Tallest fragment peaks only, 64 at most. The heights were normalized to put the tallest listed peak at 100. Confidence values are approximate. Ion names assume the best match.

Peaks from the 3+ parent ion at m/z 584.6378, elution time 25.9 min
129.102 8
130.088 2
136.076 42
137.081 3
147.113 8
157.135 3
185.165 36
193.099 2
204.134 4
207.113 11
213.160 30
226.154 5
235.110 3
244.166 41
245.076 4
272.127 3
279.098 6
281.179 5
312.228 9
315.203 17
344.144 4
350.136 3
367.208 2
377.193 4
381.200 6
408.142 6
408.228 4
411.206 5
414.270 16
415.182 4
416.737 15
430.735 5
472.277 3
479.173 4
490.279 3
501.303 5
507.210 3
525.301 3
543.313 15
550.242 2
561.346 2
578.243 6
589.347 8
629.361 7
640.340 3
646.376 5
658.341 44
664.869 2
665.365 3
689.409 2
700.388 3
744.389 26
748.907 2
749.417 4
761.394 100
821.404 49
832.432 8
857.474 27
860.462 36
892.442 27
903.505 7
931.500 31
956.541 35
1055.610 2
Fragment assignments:
147.113  y1 +K
244.166  y2 +P
315.203  y3 +A
414.270  y4 +V
543.313  y5 +E
658.341  y6 +D
821.404  y7 +Y
411.206  y7(2+)
892.442  y8 +A
377.193  b3 +GYR
490.279  b4 +I
589.347  b5 +V
761.394  b7 +GD
381.200  b7(2+)
860.462  b8 +V
430.735  b8(2+)
931.500  b9 +A
129.102  y1-18
130.088  y1-17
226.154  y2-18
525.301  y5-18
193.099  a2
903.505  a9
207.113  internal AY-28
235.110  internal AY
245.076  internal DE
279.098  internal YD
344.144  internal DEV
350.136  internal AYD
408.142  internal YDE
415.182  internal DEVA
507.210  internal YDEV
136.076  imm(Y)
137.081  imm(Y) isotope
Interpretation: GYRIVGDVAYDEVAPK (confident)
PTMs: none
Molecular formula: C79H122N20O25
Error: +1.5 ppm
Intensity explained: 67%
Backbone bonds with an ion: 12 of 15
Source protein: Bifunctional protein FolD (folD, B2UM17)
Protein positions: 243-258
Organism: Akkermansia muciniphila
Observed mass: 1750.892 Da
Order not fixed by the main ion series: G1-R3, G6-D7
Another precursor seems to contribute: LVVIDQSPIGK [z=2] - y2 204.134, b2 213.160, b3 312.228, y5 501.303, y6 629.361, y7 744.389, y8 857.474, y9 956.541, y10 1055.610

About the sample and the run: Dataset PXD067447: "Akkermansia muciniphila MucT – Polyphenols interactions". This sample is of Akkermansia muciniphila ATCC BAA-835 origin. Conditions of this sample: strain: MucT (ATCC BAA-835); material: cells; medium: basal medium; treatment: vehicle control; time: 12 h. The digestion used trypsin. Precursors were fragmented using HCD; instrument: Orbitrap Exploris 480.